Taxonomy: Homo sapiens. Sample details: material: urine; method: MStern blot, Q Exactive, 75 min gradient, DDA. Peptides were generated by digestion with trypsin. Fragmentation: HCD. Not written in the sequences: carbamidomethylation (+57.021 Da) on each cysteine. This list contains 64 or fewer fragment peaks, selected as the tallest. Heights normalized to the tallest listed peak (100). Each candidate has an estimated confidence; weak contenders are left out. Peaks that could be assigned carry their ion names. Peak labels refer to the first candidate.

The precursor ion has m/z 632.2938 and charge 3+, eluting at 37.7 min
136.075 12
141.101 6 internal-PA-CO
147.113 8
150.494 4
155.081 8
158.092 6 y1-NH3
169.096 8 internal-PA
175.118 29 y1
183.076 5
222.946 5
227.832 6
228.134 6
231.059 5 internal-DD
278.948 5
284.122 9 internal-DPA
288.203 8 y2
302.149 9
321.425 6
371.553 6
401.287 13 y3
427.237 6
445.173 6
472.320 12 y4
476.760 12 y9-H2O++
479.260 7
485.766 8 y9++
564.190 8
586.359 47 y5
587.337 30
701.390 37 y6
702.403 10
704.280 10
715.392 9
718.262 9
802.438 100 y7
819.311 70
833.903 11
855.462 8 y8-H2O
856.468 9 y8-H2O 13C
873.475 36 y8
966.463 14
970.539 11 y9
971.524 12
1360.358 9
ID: [Acetyl]-M[Oxidation]TAFDADDPATDNALLR
Confidence: highly likely
Next best: none in contention
Chemical formula: C79H123N21O31S; Theoretical neutral mass: 1893.8415 Da; Precursor mass error: +9.5 ppm; Share of listed intensity explained: 56%; Bonds covered: 9 of 16; Measured neutral mass: 1893.860 Da; Order not fixed by the main ion series: M1-D8